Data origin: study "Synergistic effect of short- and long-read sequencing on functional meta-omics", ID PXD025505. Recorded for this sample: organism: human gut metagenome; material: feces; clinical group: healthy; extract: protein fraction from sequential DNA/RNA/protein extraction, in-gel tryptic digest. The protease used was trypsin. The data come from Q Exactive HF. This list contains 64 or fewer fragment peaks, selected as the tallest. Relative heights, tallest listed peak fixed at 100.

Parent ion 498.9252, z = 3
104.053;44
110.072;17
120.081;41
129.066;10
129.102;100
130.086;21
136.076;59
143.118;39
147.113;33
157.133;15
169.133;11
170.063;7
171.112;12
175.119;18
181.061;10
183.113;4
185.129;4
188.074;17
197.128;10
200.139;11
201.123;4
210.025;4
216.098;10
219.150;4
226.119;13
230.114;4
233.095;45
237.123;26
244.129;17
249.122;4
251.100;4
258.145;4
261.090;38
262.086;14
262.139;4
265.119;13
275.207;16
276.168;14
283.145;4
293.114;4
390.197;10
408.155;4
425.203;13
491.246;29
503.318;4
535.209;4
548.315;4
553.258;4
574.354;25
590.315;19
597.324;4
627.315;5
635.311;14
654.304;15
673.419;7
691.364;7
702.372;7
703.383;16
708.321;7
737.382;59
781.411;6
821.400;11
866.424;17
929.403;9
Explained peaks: 129.102 (y1-H2O); 136.076 (immonium Y); 104.053 (immonium M); 143.118 (a2); 147.113 (y1); 130.086 (y1-NH3); 244.129 (y2-H2O); 654.304 (y5); 425.203 (y3); 171.112 (b2); 929.403 (y8); 627.315 (y11^2); 262.139 (y2); 553.258 (y4)
Plausible peptides:
1. GLAKPVGSMTQYDK - firm
Modifications: none; Chemical formula: C65H107N17O21S; Monoisotopic mass: 1493.7548 Da; Error: -0.7 ppm; Backbone bonds with an ion: 8 of 13; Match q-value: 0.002; Precursor neutral mass: 1493.754 Da; Order not shown by the fragments: G1-L2, K4-V6, G7-M9